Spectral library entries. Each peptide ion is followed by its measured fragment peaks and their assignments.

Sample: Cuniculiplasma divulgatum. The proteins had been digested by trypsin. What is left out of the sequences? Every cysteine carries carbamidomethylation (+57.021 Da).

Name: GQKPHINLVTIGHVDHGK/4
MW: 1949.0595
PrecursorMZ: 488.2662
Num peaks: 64
110.067 24
166.058 4
167.090 7
187.141 26
195.085 16
200.137 9
204.131 8 y2
207.119 4
228.131 7
235.116 20
240.132 5
253.091 8
294.153 4
341.192 17 y3
352.160 7 HVD internal
409.187 9 GHVD internal
418.237 4
423.222 4 y8-NH3++
456.219 11 y4
462.244 8 PHIN internal
473.248 5 y9-H2O++
480.278 12
490.257 3
501.528 15
506.783 80
507.031 29
508.119 3
546.244 4
548.295 4 b5
555.287 19 y5
560.978 4
562.258 4
575.329 4 PHINL internal
591.338 4
619.333 31
623.318 4
631.679 8 y17+++
650.697 12 parent+++
663.307 4
692.342 5
692.351 9 y6
735.381 5
749.370 70 y7
749.373 5
774.377 23
810.376 6
846.455 25
851.403 5
862.455 10 y8
931.542 6
963.502 100 y9
963.507 22
1058.609 4
1062.578 5 y10
1141.646 6
1159.658 14
1246.688 5
1289.698 12 y12
1329.767 5
1636.898 19 y15
1636.907 5
1764.993 6 y16
1876.019 4 y17-NH3
1950.058 18 parent
Probability correct: 90%